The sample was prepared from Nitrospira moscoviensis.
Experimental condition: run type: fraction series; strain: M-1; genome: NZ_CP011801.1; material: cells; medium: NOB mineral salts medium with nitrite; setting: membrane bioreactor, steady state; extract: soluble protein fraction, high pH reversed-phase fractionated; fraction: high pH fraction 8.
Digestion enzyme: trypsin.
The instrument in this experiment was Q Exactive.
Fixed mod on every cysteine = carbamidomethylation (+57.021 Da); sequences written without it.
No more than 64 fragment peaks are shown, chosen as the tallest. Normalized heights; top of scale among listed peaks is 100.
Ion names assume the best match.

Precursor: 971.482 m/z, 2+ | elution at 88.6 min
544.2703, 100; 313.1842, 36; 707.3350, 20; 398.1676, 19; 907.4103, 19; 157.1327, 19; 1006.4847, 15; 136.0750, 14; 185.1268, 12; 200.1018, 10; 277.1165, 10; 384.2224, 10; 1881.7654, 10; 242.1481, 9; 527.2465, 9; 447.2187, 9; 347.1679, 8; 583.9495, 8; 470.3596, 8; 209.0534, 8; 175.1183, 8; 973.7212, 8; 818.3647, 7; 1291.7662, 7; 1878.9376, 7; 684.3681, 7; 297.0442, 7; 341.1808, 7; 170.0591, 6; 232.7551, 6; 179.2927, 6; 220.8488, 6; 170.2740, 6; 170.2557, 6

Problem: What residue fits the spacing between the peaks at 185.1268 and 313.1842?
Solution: Between the peaks lies a gap of 128.0574, matching glutamine (Q), for which the residue mass is 128.0586.

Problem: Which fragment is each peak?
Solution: 447.2187 [y4+] | 544.2703 [y5+] | 707.3350 [y6+] | 907.4103 [y8+] | 1006.4847 [y9+] | 185.1268 [b2+] | 313.1842 [b3+] | 384.2224 [b4+] | 527.2465 [y5-NH3+] | 818.3647 [y7-H2O+] | 157.1327 [a2+] | 200.1018 [internal QA] | 242.1481 [internal IQ] | 277.1165 [internal FE] | 347.1679 [internal QAF] | 398.1676 [internal PGNE] | 136.0750 [immonium Y]

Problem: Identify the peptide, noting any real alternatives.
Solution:
#1 AIQAFEYLVAEYPGNEK, very strong

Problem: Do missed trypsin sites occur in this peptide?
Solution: Zero missed sites.